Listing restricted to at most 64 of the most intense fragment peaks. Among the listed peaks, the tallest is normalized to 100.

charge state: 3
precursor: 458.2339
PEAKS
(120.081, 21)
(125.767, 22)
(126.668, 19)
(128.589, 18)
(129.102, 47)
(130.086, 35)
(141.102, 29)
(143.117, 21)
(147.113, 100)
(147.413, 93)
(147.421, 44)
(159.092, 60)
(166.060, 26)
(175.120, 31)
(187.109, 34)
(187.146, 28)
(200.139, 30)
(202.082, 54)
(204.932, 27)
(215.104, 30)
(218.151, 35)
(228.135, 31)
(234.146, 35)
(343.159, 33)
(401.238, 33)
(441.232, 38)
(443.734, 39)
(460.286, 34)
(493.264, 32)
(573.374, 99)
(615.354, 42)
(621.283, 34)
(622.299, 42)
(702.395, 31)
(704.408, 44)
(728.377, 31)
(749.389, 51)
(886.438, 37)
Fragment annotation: y1 at 147.113, y2 at 218.151, y4 at 460.286, y7 at 749.389, y8 at 886.438, y8(2+) at 443.734, y9(2+) at 493.264, b2 at 202.082, y1-18 at 129.102, y1-17 at 130.086, y2-18 at 200.139
Peptide call: SNSVVHSAMEIAK
Match confidence: confident
PTMs: none; Intensity explained: 33%; Bonds covered: 7 of 12

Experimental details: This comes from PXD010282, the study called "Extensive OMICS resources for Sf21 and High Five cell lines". The study's record names Spodoptera frugiperda and Trichoplusia ni. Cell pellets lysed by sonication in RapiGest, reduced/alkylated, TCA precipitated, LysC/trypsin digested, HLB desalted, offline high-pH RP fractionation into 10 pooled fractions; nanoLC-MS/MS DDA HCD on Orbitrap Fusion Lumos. Recorded for this sample: strain: High Five; material: cells; extract: tryptic peptides, high pH reversed-phase prefractionated; method: MaxQuant Andromeda peak list, HCD FTMS. Digestion enzyme: trypsin. The software merged each recognised isotope cluster into one peak at charge 1.